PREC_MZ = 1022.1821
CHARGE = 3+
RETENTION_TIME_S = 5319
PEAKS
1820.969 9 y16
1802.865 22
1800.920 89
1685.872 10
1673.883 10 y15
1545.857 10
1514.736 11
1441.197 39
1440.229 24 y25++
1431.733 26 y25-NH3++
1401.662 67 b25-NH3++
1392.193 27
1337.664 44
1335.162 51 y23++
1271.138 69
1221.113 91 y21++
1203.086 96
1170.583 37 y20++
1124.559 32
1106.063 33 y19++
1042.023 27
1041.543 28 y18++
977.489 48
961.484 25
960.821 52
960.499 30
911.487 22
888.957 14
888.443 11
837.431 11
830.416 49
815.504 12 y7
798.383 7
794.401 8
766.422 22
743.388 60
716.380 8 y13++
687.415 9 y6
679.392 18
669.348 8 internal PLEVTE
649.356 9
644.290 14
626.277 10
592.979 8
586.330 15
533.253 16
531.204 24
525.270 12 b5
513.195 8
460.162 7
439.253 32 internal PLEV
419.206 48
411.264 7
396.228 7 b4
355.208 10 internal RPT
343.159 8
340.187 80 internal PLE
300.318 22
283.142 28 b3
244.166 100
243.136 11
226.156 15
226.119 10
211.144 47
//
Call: NAPLEVTEENFFEICDELGVKRPTSVK, 99%
Molecular formula: C135H214N34O45S
Matched intensity: 32%
Taxon: Mus musculus
Measured neutral mass: 3063.524 Da
Peptide ends: one end was not made by the enzyme

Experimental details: Sample: Mus musculus. Digestion: trypsin. The measurements used Q Exactive HF-X as the mass spectrometer and HCD for fragmentation.